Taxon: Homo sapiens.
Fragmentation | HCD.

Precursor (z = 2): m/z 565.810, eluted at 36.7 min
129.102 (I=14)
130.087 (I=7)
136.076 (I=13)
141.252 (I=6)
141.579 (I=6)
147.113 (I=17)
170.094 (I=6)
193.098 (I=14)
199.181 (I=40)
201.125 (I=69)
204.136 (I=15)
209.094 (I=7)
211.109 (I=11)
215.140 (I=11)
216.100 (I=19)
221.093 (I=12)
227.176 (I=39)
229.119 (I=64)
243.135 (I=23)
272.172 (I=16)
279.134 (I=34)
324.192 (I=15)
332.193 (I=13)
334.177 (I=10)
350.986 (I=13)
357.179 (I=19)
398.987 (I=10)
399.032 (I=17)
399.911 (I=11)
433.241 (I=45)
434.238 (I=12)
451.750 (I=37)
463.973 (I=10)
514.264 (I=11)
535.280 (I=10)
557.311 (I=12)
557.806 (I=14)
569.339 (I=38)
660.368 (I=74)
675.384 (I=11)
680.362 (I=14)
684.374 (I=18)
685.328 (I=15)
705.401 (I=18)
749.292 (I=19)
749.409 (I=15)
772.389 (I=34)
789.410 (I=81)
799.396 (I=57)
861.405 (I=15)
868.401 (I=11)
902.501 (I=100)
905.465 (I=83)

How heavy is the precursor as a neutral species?
1129.605 Da, which is the difference m/z − 1.00728 multiplied by 2.

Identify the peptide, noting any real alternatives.
EVLENLTQGK
Chance of being right: 99%

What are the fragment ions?
y8 902.50; y7 789.41; y6 660.37; a2 201.13; b2 229.12; y4 433.24; y8²⁺ 451.75; y7-NH3 772.39; internal LE 243.14; internal LEN 357.18; y1 147.11; b3-H2O 324.19; y2 204.14; b6-H2O 680.36; y1-H2O 129.10; y3 332.19; b2-H2O 211.11; internal LT 215.14; y1-NH3 130.09

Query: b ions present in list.
b2.

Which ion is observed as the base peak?
The peak at m/z 902.501 is y8: the last 8 residues (LENLTQGK), charge 1+.

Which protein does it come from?
Trafficking protein particle complex subunit 11 (TRAPPC11, Q7Z392), residues 647 to 656.

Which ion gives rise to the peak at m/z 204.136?
m/z 204.136 corresponds to y2, i.e. the last 2 residues (GK), charge 1+.